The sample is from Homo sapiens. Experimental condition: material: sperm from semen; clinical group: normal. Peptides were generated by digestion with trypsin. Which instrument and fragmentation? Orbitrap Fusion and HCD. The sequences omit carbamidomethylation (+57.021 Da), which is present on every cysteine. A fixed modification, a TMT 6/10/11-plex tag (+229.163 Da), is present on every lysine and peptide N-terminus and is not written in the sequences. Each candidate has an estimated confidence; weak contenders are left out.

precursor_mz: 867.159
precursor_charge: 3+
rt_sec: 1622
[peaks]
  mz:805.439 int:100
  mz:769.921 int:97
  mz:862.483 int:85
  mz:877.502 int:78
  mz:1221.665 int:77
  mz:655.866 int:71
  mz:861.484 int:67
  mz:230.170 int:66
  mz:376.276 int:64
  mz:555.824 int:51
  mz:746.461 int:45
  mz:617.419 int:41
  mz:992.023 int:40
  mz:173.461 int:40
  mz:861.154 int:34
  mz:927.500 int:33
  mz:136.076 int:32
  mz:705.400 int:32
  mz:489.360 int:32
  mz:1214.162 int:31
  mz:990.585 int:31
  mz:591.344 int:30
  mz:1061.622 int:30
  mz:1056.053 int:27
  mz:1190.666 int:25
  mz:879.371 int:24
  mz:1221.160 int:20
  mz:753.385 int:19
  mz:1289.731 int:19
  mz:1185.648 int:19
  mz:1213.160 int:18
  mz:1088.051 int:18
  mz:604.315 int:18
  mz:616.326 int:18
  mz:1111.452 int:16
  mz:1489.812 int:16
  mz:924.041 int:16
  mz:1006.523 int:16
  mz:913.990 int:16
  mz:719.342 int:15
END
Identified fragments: {"y1": 376.276, "y2": 489.360, "y3": 617.419, "y4": 746.461, "y5": 877.502, "y6": 990.585, "y7": 1061.622, "y8": 1190.666, "y9": 1289.731, "y11": 1489.812, "y12++": 924.041, "b4": 616.326, "b5": 753.385, "b6++": 555.824, "b7++": 591.344, "b8++": 655.866, "b9++": 705.400, "b10++": 769.921, "b11++": 805.439, "b13++": 927.500, "b14++": 992.023, "b15++": 1056.053, "precursor-H2O+++": 861.154, "precursor-NH3+++": 861.484, "intact tag": 230.170}
Best hit: SGNQHKAEVEAIMEQLK
Confidence: 0.99
Chemical formula: C104[13C]12H194N27[15N]3O34S
Calculated monoisotopic mass: 2598.4408 Da
Matched intensity: 71%
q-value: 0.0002
Measured neutral mass: 2598.455 Da